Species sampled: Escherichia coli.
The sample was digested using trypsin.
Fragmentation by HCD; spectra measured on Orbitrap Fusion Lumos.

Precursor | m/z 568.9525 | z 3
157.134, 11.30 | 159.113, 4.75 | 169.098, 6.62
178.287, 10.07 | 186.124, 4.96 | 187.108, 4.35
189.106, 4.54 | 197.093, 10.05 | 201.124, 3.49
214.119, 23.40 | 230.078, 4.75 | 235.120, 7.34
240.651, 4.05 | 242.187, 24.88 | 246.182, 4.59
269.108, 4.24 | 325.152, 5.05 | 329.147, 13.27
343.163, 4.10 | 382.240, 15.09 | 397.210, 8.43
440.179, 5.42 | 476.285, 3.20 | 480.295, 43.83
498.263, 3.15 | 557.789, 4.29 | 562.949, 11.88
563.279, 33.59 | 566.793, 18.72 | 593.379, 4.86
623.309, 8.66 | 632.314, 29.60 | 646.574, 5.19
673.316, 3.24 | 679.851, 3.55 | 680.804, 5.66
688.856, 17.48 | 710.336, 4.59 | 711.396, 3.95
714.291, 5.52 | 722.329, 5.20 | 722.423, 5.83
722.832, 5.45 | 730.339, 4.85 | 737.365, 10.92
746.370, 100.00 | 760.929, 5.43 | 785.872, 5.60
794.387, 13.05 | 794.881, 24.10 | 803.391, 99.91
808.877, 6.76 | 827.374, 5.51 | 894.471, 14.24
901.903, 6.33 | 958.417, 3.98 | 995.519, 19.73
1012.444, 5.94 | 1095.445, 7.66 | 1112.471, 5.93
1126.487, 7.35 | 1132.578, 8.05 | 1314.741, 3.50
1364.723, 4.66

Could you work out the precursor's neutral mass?
The neutral mass is 1703.836 Da, from (m/z − 1.00728) × 3.

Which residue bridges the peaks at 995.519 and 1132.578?
The gap comes to 137.059. The residue that fits is histidine (H), residue mass 137.059.

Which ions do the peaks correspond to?
m/z 246.182: y2+ +VK
m/z 480.295: y4+ +PH
m/z 240.651: y4++
m/z 593.379: y5+ +I
m/z 722.423: y6+ +E
m/z 894.471: y8+ +GD
m/z 995.519: y9+ +T
m/z 498.263: y9++
m/z 1132.578: y10+ +H
m/z 566.793: y10++
m/z 632.314: y11++ +M
m/z 688.856: y12++ +I
m/z 746.370: y13++ +D
m/z 803.391: y14++ +N
m/z 214.119: b2+ +VN
m/z 329.147: b3+ +D
m/z 710.336: b6+ +IMH
m/z 1112.471: b10+
m/z 730.339: b13++ +IPH
m/z 557.789: y10-H2O++
m/z 623.309: y11-H2O++
m/z 679.851: y12-H2O++
m/z 737.365: y13-H2O++
m/z 794.387: y14-H2O++
m/z 794.881: y14-NH3++
m/z 197.093: b2-NH3+
m/z 1095.445: b10-NH3+
m/z 186.124: a2+
m/z 562.949: prec-H2O+++
m/z 563.279: prec-NH3+++
m/z 230.078: int ND
m/z 235.120: int PH
m/z 269.108: int MH
m/z 343.163: int NDI

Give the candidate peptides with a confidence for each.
{"VNDIMHTGDEIPHVK": "almost certain"}

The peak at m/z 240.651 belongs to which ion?
That's y4++ at m/z 240.651, in other words the last 4 residues (PHVK), charge 2+.

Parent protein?
Arabinose 5-phosphate isomerase KdsD (kdsD, Q8X9J0), residues 206 to 220.

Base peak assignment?
m/z 746.370 is labelled y13++, which refers to the last 13 residues (DIMHTGDEIPHVK), charge 2+.